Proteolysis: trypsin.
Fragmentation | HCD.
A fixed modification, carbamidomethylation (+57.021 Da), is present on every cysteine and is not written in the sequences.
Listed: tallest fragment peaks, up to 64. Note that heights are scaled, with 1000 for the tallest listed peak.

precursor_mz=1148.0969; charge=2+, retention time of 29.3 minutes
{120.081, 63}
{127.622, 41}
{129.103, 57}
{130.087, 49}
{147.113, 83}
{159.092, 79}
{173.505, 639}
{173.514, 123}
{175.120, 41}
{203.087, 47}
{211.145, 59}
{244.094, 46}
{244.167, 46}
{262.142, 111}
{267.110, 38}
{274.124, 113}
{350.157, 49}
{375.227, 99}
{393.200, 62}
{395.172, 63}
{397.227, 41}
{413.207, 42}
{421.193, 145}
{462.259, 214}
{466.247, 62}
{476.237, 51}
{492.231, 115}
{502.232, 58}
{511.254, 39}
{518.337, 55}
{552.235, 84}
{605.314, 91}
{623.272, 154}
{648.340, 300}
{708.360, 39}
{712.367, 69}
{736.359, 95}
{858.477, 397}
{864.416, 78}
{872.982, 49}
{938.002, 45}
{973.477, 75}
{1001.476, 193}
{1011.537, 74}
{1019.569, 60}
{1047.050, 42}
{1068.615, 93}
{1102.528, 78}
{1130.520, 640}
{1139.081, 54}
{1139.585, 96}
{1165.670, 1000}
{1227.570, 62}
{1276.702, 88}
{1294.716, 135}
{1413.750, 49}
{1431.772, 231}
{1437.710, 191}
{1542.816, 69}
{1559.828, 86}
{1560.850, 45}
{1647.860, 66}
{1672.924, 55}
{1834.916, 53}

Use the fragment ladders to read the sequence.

The 2+ precursor ion, m/z 1148.0969, has neutral mass 2294.179 Da.

y ladder as read from the C-terminus, with water plus a proton (19.018) as the base:
y1 147.113: +128.095 = K
y2 262.142: +115.029 = D
y3 375.227: +113.085 = L/I
y4 462.259: +87.032 = S
y5 648.340: +186.081 = W
y7 858.477: +210.137 = a gap, perhaps L/I + P
y9 1068.615: +210.138 = a gap, perhaps L/I + P
y10 1165.670: +97.055 = P
y11 1294.716: +129.046 = E
y12 1431.772: +137.056 = H
y13 1559.828: +128.056 = Q
y14 1672.924: +113.096 = L/I
Gap from the last y ion to MH+: 622.26 = a stretch that the mass alone does not identify

b ladder as read from the N-terminus, with a proton (1.007) as the base:
b2 203.087: +202.080 = a gap, perhaps A + M, or T + T
b3 274.124: +71.037 = A
b4 421.193: +147.069 = F
b5 552.235: +131.042 = M
b6 623.272: +71.037 = A
b7 736.359: +113.087 = L/I
b8 864.416: +128.057 = Q
b9 1001.476: +137.060 = H
b10 1130.520: +129.044 = E
b11 1227.570: +97.050 = P
b13 1437.710: +210.140 = a gap, perhaps L/I + P
b15 1647.860: +210.150 = a gap, perhaps L/I + P

From these steps alone: <gap 202.080>AFMALQHEP<gap 210.140><gap 210.150>WSLDK. L = Leu or Ile.

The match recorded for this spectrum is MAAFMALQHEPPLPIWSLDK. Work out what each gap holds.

MA weighs 202.078, for the gap of 202.080.
PL weighs 210.137, for the gap of 210.140.
PI weighs 210.137, for the gap of 210.150.
Total: 2294.159 Da calculated, 2294.179 Da from the precursor.

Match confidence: 99%
Ions assigned:
- 147.113: y1
- 262.142: y2
- 375.227: y3
- 462.259: y4
- 648.340: y5
- 858.477: y7
- 1068.615: y9
- 1165.670: y10
- 1294.716: y11
- 1431.772: y12
- 1559.828: y13
- 1672.924: y14
- 938.002: y16++
- 1011.537: y17++
- 1047.050: y18++
- 203.087: b2
- 274.124: b3
- 421.193: b4
- 552.235: b5
- 623.272: b6
- 736.359: b7
- 864.416: b8
- 1001.476: b9
- 1130.520: b10
- 1227.570: b11
- 1437.710: b13
- 1647.860: b15
- 129.103: y1-H2O
- 130.087: y1-NH3
- 1276.702: y11-H2O
- 1413.750: y12-H2O
- 1542.816: y13-NH3
- 393.200: a4
- 708.360: a7
- 973.477: a9
- 1102.528: a10
- 1139.081: parent-H2O++
- 1139.585: parent-NH3++
- 211.145: internal-PL
- 267.110: internal-HE
- 350.157: internal-AFM
- 395.172: internal-QHE
- 397.227: internal-PIW
- 502.232: internal-WSLD
- 518.337: internal-PPLPI
- 712.367: internal-PIWSLD
- 120.081: F immonium
- 159.092: W immonium